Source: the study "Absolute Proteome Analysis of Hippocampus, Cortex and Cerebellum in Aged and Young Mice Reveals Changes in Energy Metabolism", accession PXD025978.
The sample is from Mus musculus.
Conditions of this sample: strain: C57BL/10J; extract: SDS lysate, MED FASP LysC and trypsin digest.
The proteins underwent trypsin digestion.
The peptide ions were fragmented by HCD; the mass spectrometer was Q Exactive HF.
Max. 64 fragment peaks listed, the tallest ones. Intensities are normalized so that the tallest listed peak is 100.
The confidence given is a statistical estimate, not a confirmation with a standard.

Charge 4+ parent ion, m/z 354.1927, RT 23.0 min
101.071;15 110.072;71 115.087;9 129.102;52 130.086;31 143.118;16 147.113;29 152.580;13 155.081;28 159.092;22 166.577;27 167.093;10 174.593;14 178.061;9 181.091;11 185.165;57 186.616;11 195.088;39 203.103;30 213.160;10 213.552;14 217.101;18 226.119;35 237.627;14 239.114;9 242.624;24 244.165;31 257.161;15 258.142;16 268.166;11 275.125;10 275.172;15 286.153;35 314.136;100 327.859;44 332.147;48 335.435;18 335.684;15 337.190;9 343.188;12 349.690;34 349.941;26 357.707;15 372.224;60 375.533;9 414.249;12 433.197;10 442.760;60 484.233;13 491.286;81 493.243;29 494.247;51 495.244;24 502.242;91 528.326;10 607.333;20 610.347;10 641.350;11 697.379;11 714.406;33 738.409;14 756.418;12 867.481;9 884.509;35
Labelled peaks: {"b3-H2O": 314.136, "y8²⁺": 491.286, "immonium H": 110.072, "y7²⁺": 442.760, "y3": 372.224, "y1-H2O": 129.102, "b3": 332.147, "y8³⁺": 327.859, "b2": 195.088, "internal QP": 226.119, "y7": 884.509, "precursor-H2O⁴⁺": 349.690, "y5": 714.406, "y1-NH3": 130.086, "y2": 244.165, "y1": 147.113, "internal PG": 155.081, "b3²⁺": 166.577, "precursor-NH3⁴⁺": 349.941, "immonium W": 159.092, "b4²⁺": 217.101, "y5²⁺": 357.707, "immonium Q": 101.071, "internal PGLWRQ": 738.409, "y6²⁺": 414.249, "internal WR": 343.188, "y3²⁺": 186.616, "internal PGL": 268.166, "y5-NH3": 697.379, "a2": 167.093, "b4": 433.197, "internal HH": 275.125, "internal PGLWR": 610.347, "y4": 528.326, "y7-NH3": 867.481, "internal HT": 239.114}
Call: GHHTPGLWRQPK (prob. 0.99)
Bond coverage: 10 of 11
Measured neutral mass: 1412.742 Da
Order not shown by the fragments: G1-H2